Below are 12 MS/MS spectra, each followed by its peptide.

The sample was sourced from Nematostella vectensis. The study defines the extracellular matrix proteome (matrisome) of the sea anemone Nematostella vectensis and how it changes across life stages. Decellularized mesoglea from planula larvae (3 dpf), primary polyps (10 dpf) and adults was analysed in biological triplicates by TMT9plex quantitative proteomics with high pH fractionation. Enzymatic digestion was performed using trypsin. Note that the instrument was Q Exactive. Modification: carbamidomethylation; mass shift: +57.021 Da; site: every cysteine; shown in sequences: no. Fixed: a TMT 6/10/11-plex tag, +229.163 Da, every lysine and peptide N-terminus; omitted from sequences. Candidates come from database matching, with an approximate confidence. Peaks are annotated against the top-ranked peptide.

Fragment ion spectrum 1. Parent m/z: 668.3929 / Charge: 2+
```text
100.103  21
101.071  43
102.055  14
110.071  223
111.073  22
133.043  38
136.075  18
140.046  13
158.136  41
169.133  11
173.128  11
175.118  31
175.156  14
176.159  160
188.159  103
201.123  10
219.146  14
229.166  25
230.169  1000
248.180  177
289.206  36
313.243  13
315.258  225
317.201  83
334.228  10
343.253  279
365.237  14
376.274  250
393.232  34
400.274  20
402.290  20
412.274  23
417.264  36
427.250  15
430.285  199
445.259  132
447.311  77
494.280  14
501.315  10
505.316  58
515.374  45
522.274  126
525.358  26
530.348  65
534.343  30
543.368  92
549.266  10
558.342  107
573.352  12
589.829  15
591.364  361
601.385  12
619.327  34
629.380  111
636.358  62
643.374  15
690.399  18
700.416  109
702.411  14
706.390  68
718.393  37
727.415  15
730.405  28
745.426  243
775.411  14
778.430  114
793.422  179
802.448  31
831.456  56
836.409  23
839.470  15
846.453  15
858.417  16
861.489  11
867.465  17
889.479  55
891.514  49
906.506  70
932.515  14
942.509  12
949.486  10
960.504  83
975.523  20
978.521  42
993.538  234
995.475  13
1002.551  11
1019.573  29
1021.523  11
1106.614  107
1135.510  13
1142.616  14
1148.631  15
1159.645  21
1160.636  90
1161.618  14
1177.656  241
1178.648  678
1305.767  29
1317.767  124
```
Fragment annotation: 376.274 (y(1)); 505.316 (y(2)); 636.358 (y(3)); 778.430 (y(5)); 891.514 (y(6)); 1019.573 (y(7)); 317.201 (b(1)); 445.259 (b(2)); 558.342 (b(3)); 629.380 (b(4)); 700.416 (b(5)); 831.456 (b(6)); 960.504 (b(7)); 619.327 (y(3)-17); 1002.551 (y(7)-17); 427.250 (b(2)-18); 289.206 (a(1)); 417.264 (a(2)); 530.348 (a(3)); 601.385 (a(4)); 101.071 (imm Q); 102.055 (imm E); 230.169 (tag ion)
Peptide: SQLAAMEK, 90%
Protein's organism: Nematostella vectensis | Observed mass: 1334.771 Da | Stretches of unproven order: none

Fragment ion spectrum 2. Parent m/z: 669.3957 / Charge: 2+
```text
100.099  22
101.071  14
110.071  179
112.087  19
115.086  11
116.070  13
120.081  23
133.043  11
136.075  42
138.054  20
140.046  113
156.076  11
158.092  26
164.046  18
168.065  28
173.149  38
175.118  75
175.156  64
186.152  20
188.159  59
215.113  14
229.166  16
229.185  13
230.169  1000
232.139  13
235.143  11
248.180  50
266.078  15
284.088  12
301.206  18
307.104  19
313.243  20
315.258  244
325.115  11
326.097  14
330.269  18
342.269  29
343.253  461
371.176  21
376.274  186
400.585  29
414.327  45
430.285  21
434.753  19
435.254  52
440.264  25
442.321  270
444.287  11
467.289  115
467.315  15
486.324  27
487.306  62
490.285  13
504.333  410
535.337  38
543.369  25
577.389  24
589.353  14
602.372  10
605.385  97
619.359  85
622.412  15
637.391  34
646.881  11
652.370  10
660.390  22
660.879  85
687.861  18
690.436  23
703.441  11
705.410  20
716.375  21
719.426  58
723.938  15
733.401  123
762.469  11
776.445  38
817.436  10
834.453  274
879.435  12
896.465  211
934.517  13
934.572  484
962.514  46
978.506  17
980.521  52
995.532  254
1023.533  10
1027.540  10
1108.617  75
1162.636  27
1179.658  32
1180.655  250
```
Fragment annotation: 376.274 (y(1)); 504.333 (y(2)); 619.359 (y(3)); 733.401 (y(4)); 896.465 (y(5)); 995.532 (y(6)); 343.253 (b(1)); 442.321 (b(2)); 605.385 (b(3)); 719.426 (b(4)); 834.453 (b(5)); 962.514 (b(6)); 486.324 (y(2)-18); 487.306 (y(2)-17); 716.375 (y(4)-17); 879.435 (y(5)-17); 978.506 (y(6)-17); 315.258 (a(1)); 414.327 (a(2)); 577.389 (a(3)); 934.517 (a(6)); 660.390 (precursor-18(2+)); 660.879 (precursor-17(2+)); 101.071 (imm Q); 136.075 (imm Y); 230.169 (tag ion)
Peptide: IVYNDQK, 99%
Protein's organism: Nematostella vectensis | Observed mass: 1336.777 Da | Stretches of unproven order: none

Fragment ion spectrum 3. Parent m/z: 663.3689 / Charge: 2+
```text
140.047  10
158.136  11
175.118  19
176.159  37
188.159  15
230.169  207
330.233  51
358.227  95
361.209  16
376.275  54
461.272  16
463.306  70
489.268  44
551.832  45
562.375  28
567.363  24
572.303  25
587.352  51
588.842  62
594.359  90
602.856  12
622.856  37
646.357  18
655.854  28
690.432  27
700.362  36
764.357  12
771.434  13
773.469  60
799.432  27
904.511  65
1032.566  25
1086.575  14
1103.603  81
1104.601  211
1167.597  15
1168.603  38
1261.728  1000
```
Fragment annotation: 376.275 (y(1)); 463.306 (y(2)); 562.375 (y(3)); 690.432 (y(4)); 358.227 (b(1)); 489.268 (b(2)); 764.357 (b(4)); 773.469 (y(5)-64); 904.511 (y(6)-64); 572.303 (b(3)-64); 700.362 (b(4)-64); 799.432 (b(5)-64); 330.233 (a(1)); 461.272 (a(2)); 230.169 (tag ion)
Peptide: QMM[+15.9949]QVSK, 90%
Protein's organism: Nematostella vectensis | Observed mass: 1324.723 Da | Stretches of unproven order: none

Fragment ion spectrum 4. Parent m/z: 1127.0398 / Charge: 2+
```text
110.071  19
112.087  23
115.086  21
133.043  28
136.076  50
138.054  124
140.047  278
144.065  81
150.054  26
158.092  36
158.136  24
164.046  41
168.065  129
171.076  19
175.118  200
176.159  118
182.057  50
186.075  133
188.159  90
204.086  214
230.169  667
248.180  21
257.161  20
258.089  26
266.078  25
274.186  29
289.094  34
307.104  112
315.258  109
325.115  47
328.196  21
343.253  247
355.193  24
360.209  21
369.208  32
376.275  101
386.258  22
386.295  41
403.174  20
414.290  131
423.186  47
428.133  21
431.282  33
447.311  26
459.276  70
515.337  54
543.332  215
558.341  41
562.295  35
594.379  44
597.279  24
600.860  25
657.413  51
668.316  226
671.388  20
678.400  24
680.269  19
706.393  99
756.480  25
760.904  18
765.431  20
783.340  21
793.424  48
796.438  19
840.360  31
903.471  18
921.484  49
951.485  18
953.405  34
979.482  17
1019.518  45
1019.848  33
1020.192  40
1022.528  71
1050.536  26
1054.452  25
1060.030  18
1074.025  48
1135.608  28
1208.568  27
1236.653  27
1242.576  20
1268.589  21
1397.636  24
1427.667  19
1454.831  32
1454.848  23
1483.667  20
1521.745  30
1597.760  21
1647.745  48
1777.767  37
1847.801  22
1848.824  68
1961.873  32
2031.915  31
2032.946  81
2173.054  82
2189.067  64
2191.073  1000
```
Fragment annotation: 175.118 (y(1)); 274.186 (y(2)); 597.279 (y(4)); 668.316 (y(5)); 783.340 (y(6)); 343.253 (b(1)); 414.290 (b(2)); 543.332 (b(3)); 706.393 (b(4)); 793.424 (b(5)); 921.484 (b(6)); 1022.528 (b(7)); 1135.608 (b(8)); 1236.653 (b(9)); 158.092 (y(1)-17); 257.161 (y(2)-17); 953.405 (y(8)-64); 1054.452 (y(9)-64); 1268.589 (y(11)-64); 1483.667 (y(13)-64); 903.471 (b(6)-18); 1961.873 (b(15)-18); 315.258 (a(1)); 386.295 (a(2)); 515.337 (a(3)); 678.400 (a(4)); 765.431 (a(5)); 112.087 (imm R-17); 133.043 (imm C(cam)); 136.076 (imm Y); 230.169 (tag ion)
Peptide: LAEYSQTLTSM[+15.9949]DAYCVR, 99%
Protein's organism: Nematostella vectensis | Observed mass: 2252.065 Da | Stretches of unproven order: S10-M11, Y14-C15

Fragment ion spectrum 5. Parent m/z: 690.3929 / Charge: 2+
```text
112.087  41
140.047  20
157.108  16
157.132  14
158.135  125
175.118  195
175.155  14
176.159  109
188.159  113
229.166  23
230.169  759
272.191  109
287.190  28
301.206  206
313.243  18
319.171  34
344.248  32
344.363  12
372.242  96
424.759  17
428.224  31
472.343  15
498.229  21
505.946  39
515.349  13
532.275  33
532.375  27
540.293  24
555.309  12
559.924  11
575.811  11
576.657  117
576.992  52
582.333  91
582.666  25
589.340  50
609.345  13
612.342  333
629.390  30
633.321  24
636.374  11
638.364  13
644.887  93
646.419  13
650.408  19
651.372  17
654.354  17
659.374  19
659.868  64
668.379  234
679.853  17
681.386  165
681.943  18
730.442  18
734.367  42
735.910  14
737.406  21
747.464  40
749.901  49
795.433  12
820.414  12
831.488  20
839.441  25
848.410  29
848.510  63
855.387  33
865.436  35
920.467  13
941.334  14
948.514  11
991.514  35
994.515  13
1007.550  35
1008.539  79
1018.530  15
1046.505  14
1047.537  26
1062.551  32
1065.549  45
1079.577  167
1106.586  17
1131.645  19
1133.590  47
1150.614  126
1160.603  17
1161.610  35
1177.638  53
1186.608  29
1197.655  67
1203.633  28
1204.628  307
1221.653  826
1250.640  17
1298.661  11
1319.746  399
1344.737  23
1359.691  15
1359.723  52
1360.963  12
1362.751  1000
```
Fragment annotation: 175.118 (y(1)); 532.375 (y(2)); 646.419 (y(3)); 747.464 (y(4)); 848.510 (y(5)); 424.759 (y(5)(2+)); 1008.539 (y(6)); 1079.577 (y(7)); 540.293 (y(7)(2+)); 301.206 (b(1)); 372.242 (b(2)); 532.275 (b(3)); 633.321 (b(4)); 734.367 (b(5)); 848.410 (b(6)); 157.108 (y(1)-18); 515.349 (y(2)-17); 629.390 (y(3)-17); 730.442 (y(4)-17); 831.488 (y(5)-17); 991.514 (y(6)-17); 1062.551 (y(7)-17); 344.248 (a(2)); 820.414 (a(6)); 681.386 (precursor-18(2+)); 112.087 (imm R-17); 230.169 (tag ion)
Peptide: AACTTNKR, 99%
Observed mass: 1378.771 Da | Stretches of unproven order: none

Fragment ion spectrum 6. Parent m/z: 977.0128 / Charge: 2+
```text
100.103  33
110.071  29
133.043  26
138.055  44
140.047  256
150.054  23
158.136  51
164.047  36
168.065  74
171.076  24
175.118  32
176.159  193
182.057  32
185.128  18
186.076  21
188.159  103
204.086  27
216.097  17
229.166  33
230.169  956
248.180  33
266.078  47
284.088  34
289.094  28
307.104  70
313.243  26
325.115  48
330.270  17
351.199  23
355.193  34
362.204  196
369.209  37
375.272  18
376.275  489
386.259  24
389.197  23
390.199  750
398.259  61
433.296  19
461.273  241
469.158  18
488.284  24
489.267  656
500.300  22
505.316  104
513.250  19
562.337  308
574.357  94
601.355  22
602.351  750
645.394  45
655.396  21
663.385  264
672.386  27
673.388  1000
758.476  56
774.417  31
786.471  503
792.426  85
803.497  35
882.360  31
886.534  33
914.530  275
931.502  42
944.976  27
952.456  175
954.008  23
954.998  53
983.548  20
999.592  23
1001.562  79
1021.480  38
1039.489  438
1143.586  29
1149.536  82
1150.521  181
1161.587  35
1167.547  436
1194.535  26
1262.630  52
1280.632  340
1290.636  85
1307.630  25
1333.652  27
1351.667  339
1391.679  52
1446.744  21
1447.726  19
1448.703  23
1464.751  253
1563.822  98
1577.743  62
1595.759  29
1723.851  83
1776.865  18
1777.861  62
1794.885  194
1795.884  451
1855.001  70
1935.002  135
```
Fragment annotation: 376.275 (y(1)); 505.316 (y(2)); 562.337 (y(3)); 663.385 (y(4)); 792.426 (y(5)); 952.456 (y(6)); 1039.489 (y(7)); 1167.547 (y(8)); 1280.632 (y(9)); 1351.667 (y(10)); 1464.751 (y(11)); 1563.822 (y(12)); 390.199 (b(1)); 489.267 (b(2)); 602.351 (b(3)); 673.388 (b(4)); 786.471 (b(5)); 914.530 (b(6)); 1001.562 (b(7)); 1161.587 (b(8)); 1290.636 (b(9)); 1391.679 (b(10)); 1448.703 (b(11)); 1577.743 (b(12)); 774.417 (y(5)-18); 1021.480 (y(7)-18); 1149.536 (y(8)-18); 1150.521 (y(8)-17); 1262.630 (y(9)-18); 1333.652 (y(10)-18); 1446.744 (y(11)-18); 1447.726 (y(11)-17); 983.548 (b(7)-18); 1143.586 (b(8)-18); 362.204 (a(1)); 461.273 (a(2)); 574.357 (a(3)); 645.394 (a(4)); 758.476 (a(5)); 886.534 (a(6)); 185.128 (internal LA); 216.097 (internal QS); 133.043 (imm C(cam)); 230.169 (tag ion)
Peptide: CVLAIQSCETGEK, 99%
Protein's organism: Nematostella vectensis | Observed mass: 1952.011 Da | Stretches of unproven order: none

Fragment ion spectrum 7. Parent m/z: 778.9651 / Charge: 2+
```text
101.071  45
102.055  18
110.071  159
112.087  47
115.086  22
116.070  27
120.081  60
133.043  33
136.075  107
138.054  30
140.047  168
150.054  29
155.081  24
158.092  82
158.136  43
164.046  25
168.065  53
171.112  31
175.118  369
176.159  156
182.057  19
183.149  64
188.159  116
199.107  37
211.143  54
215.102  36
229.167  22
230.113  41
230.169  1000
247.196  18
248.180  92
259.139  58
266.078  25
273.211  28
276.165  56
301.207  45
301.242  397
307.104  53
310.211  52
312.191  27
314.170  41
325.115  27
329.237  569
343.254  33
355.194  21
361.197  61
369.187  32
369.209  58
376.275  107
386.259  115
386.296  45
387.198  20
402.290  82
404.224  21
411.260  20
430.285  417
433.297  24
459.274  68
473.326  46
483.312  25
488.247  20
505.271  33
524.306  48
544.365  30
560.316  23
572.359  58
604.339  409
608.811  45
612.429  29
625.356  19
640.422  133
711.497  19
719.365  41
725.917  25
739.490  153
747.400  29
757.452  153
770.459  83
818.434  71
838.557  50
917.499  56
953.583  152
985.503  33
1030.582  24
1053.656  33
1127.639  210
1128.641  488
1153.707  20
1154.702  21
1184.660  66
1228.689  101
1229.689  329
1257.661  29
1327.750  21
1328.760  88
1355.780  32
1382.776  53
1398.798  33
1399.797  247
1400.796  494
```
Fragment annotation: 175.118 (y(1)); 276.165 (y(2)); 404.224 (y(3)); 505.271 (y(4)); 604.339 (y(5)); 719.365 (y(6)); 818.434 (y(7)); 917.499 (y(8)); 1030.582 (y(9)); 1127.639 (y(10)); 1228.689 (y(11)); 329.237 (b(1)); 430.285 (b(2)); 640.422 (b(4)); 739.490 (b(5)); 838.557 (b(6)); 953.583 (b(7)); 1153.707 (b(9)); 158.092 (y(1)-17); 259.139 (y(2)-17); 387.198 (y(3)-17); 488.247 (y(4)-17); 301.242 (a(1)); 402.290 (a(2)); 612.429 (a(4)); 711.497 (a(5)); 310.211 (internal PIV); 312.191 (internal TPI); 314.170 (internal VVD); 411.260 (internal TPIV); 524.306 (internal PIVVD); 101.071 (imm Q); 112.087 (imm R-17); 230.169 (tag ion); 1154.702 (b(9) M+1)
Peptide: VTPIVVDVTQTR, 99%
Protein's organism: Nematostella vectensis | Observed mass: 1555.916 Da | Stretches of unproven order: none

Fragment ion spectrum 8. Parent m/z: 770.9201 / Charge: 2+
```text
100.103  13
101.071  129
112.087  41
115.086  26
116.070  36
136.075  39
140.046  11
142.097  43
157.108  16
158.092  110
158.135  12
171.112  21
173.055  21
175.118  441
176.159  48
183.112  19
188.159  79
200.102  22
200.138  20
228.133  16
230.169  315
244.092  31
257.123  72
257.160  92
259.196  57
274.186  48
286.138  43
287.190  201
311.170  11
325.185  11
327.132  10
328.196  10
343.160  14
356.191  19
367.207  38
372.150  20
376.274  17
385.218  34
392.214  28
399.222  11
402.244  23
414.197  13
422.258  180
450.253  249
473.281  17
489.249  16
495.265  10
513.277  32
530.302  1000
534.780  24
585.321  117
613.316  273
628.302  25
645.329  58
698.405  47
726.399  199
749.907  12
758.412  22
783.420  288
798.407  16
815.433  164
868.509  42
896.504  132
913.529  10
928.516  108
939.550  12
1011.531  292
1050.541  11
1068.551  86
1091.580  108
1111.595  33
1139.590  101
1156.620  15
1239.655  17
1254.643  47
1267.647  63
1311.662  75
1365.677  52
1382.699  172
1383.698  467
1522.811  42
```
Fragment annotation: 175.118 (y(1)); 274.186 (y(2)); 402.244 (y(3)); 473.281 (y(4)); 530.302 (y(5)); 645.329 (y(6)); 758.412 (y(7)); 815.433 (y(8)); 928.516 (y(9)); 1091.580 (y(10)); 1254.643 (y(11)); 287.190 (b(1)); 450.253 (b(2)); 613.316 (b(3)); 726.399 (b(4)); 783.420 (b(5)); 896.504 (b(6)); 1011.531 (b(7)); 1068.551 (b(8)); 1139.590 (b(9)); 1267.647 (b(10)); 157.108 (y(1)-18); 158.092 (y(1)-17); 257.160 (y(2)-17); 385.218 (y(3)-17); 513.277 (y(5)-17); 628.302 (y(6)-17); 798.407 (y(8)-17); 1050.541 (b(8)-18); 259.196 (a(1)); 422.258 (a(2)); 585.321 (a(3)); 698.405 (a(4)); 868.509 (a(6)); 1111.595 (a(9)); 1239.655 (a(10)); 171.112 (internal LG); 173.055 (internal DG); 200.102 (internal AQ); 200.138 (internal QV-28); 228.133 (internal QV); 244.092 (internal DGA); 257.123 (internal GAQ); 286.138 (internal GID); 327.132 (internal YY); 343.160 (internal GIDG); 356.191 (internal GAQV); 372.150 (internal DGAQ); 399.222 (internal LGID); 101.071 (imm Q); 112.087 (imm R-17); 136.075 (imm Y); 230.169 (tag ion)
Peptide: GYYLGIDGAQVR, 99%
Protein's organism: Nematostella vectensis | Observed mass: 1539.826 Da | Stretches of unproven order: none

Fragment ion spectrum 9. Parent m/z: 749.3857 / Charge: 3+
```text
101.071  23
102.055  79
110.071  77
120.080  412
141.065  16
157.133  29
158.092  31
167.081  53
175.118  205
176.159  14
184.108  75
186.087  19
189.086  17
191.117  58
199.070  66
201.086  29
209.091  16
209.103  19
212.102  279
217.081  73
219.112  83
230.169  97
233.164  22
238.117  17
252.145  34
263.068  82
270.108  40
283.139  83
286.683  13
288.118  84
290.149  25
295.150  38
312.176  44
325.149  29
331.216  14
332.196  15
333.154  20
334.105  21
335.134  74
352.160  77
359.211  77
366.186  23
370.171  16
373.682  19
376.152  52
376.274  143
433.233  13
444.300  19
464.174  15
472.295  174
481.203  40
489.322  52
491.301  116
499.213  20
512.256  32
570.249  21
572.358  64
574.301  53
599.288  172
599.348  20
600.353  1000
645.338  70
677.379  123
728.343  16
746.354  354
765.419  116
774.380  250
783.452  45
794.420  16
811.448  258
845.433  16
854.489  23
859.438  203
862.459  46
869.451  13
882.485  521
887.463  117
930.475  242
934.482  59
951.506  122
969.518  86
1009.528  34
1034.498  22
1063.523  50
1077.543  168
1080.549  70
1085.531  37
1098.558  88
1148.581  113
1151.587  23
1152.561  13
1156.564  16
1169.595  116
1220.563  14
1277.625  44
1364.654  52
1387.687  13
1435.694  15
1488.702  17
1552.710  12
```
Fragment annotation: 175.118 (y(1)); 312.176 (y(2)); 512.256 (y(4)); 599.288 (y(5)); 746.354 (y(6)); 373.682 (y(6)(2+)); 859.438 (y(7)); 930.475 (y(8)); 1077.543 (y(9)); 1148.581 (y(10)); 1277.625 (y(11)); 1364.654 (y(12)); 1435.694 (y(13)); 359.211 (b(1)); 472.295 (b(2)); 600.353 (b(3)); 811.448 (b(5)); 882.485 (b(6)); 969.518 (b(7)); 1098.558 (b(8)); 1169.595 (b(9)); 158.092 (y(1)-17); 295.150 (y(2)-17); 366.186 (y(3)-17); 728.343 (y(6)-18); 794.420 (b(5)-17); 951.506 (b(7)-18); 1080.549 (b(8)-18); 1151.587 (b(9)-18); 1152.561 (b(9)-17); 331.216 (a(1)); 444.300 (a(2)); 572.358 (a(3)); 783.452 (a(5)); 854.489 (a(6)); 184.108 (internal PN-28); 186.087 (internal NA); 189.086 (internal SE-28); 191.117 (internal AF-28); 199.070 (internal SE-18); 201.086 (internal EA); 209.103 (internal AH); 212.102 (internal PN); 217.081 (internal SE); 219.112 (internal AF); 270.108 (internal ASE-18); 283.139 (internal PNA); 288.118 (internal ASE); 290.149 (internal AFA); 332.196 (internal FAI); 370.171 (internal PNAS); 499.213 (internal PNASE); 570.249 (internal PNASEA); 101.071 (imm Q); 102.055 (imm E); 110.071 (imm H); 120.080 (imm F); 230.169 (tag ion)
Peptide: ELQPNASEAFAIFSEAHR, 99%
Protein's organism: Nematostella vectensis | Observed mass: 2245.135 Da | Stretches of unproven order: P4-N5, E15-A16

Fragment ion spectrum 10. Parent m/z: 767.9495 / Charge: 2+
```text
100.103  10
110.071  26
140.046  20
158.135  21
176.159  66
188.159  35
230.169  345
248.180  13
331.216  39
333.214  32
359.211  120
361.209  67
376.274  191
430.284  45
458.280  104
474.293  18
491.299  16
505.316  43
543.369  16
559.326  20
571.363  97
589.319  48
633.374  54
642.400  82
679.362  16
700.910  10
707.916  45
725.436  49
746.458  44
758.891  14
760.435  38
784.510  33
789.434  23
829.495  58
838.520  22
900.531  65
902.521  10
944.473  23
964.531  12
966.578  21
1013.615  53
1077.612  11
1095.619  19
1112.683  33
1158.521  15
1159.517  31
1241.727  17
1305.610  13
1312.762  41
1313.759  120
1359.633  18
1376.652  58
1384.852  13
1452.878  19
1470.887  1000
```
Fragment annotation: 376.274 (y(1)); 505.316 (y(2)); 633.374 (y(3)); 746.458 (y(4)); 964.531 (y(6)); 1077.612 (y(7)); 359.211 (b(1)); 458.280 (b(2)); 571.363 (b(3)); 642.400 (b(4)); 789.434 (b(5)); 902.521 (b(6)); 829.495 (y(5)-64); 900.531 (y(6)-64); 1013.615 (y(7)-64); 1112.683 (y(8)-64); 725.436 (b(5)-64); 838.520 (b(6)-64); 966.578 (b(7)-64); 1095.619 (b(8)-64); 331.216 (a(1)); 430.284 (a(2)); 543.369 (a(3)); 230.169 (tag ion)
Peptide: EVLAM[+15.9949]IQEK, 99%
Protein's organism: Nematostella vectensis | Observed mass: 1533.884 Da | Stretches of unproven order: none

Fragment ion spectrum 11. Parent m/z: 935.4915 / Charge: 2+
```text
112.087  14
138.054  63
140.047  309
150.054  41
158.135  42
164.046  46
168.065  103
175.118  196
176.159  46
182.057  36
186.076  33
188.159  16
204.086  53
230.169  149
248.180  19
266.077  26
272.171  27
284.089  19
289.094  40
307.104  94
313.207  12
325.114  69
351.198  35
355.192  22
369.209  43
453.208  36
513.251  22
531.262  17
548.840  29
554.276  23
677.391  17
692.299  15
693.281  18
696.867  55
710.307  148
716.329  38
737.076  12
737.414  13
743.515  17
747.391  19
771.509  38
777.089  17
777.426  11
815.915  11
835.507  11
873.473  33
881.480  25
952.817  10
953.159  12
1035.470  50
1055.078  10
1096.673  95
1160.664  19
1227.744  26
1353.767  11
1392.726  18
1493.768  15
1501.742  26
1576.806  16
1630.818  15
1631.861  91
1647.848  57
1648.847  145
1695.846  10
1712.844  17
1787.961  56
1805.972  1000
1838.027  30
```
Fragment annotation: 175.118 (y(1)); 453.208 (y(3)); 710.307 (y(5)); 1035.470 (y(8)); 1392.726 (y(9)); 696.867 (y(9)(2+)); 1493.768 (y(10)); 747.391 (y(10)(2+)); 835.507 (b(3)); 1160.664 (b(6)); 1695.846 (b(10)); 692.299 (y(5)-18); 693.281 (y(5)-17); 771.509 (b(3)-64); 1096.673 (b(6)-64); 1353.767 (b(8)-64); 1631.861 (b(10)-64); 112.087 (imm R-17); 230.169 (tag ion)
Peptide: M[+15.9949]TKPLDQEYDR, 99%
Protein's organism: Nematostella vectensis | Observed mass: 1868.968 Da | Stretches of unproven order: P4-D6, Q7-E8, Y9-D10

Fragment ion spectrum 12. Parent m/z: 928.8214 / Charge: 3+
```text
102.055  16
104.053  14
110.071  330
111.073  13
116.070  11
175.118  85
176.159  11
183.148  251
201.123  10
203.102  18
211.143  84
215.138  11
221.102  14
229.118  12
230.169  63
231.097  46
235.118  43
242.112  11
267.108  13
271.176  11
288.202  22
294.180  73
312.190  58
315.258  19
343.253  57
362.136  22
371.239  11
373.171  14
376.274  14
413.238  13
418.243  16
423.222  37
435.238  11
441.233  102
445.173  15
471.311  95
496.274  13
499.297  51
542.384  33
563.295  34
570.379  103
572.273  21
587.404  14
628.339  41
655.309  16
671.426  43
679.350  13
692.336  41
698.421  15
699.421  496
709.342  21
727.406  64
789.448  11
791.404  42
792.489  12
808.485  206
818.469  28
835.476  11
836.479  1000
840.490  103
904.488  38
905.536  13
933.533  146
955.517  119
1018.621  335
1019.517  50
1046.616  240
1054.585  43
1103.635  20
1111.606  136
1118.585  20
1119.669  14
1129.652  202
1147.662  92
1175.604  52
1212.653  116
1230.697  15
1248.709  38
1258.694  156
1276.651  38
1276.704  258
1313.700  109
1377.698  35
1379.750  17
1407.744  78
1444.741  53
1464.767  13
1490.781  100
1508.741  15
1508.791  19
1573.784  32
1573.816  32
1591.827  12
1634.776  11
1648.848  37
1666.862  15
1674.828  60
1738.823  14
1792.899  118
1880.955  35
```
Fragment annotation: 175.118 (y(1)); 288.202 (y(2)); 435.238 (y(3)); 563.295 (y(4)); 692.336 (y(5)); 791.404 (y(6)); 904.488 (y(7)); 1019.517 (y(8)); 1118.585 (y(9)); 1175.604 (y(10)); 1276.651 (y(11)); 1377.698 (y(12)); 1508.741 (y(13)); 1738.823 (y(15)); 343.253 (b(1)); 471.311 (b(2)); 570.379 (b(3)); 699.421 (b(4)); 836.479 (b(5)); 933.533 (b(6)); 1046.616 (b(7)); 1147.662 (b(8)); 1276.704 (b(9)); 1407.744 (b(10)); 1508.791 (b(11)); 1666.862 (b(13)); 1880.955 (b(15)); 271.176 (y(2)-17); 371.239 (y(3)-64); 499.297 (y(4)-64); 628.339 (y(5)-64); 727.406 (y(6)-64); 840.490 (y(7)-64); 955.517 (y(8)-64); 1054.585 (y(9)-64); 1111.606 (y(10)-64); 1212.653 (y(11)-64); 1313.700 (y(12)-64); 1444.741 (y(13)-64); 1573.784 (y(14)-64); 1674.828 (y(15)-64); 818.469 (b(5)-18); 1129.652 (b(8)-18); 1258.694 (b(9)-18); 1490.781 (b(11)-18); 1591.827 (b(12)-18); 1648.848 (b(13)-18); 315.258 (a(1)); 542.384 (a(3)); 671.426 (a(4)); 808.485 (a(5)); 905.536 (a(6)); 1018.621 (a(7)); 1119.669 (a(8)); 1248.709 (a(9)); 1379.750 (a(10)); 183.148 (internal PI-28); 201.123 (internal VE-28); 203.102 (internal TT); 211.143 (internal PI); 215.138 (internal IT); 229.118 (internal VE); 231.097 (internal TE); 235.118 (internal HP); 267.108 (internal EH); 294.180 (internal PIT-18); 312.190 (internal PIT); 362.136 (internal TEM); 373.171 (internal TGVD); 441.233 (internal PITE); 572.273 (internal PITEM); 102.055 (imm E); 104.053 (imm M); 110.071 (imm H); 230.169 (tag ion); 111.073 (imm H M+1)
Peptide: LQVEHPITEMTTGVDIVEQM[+15.9949]IR, 99%
Protein's organism: Nematostella vectensis | Observed mass: 2783.442 Da | Stretches of unproven order: none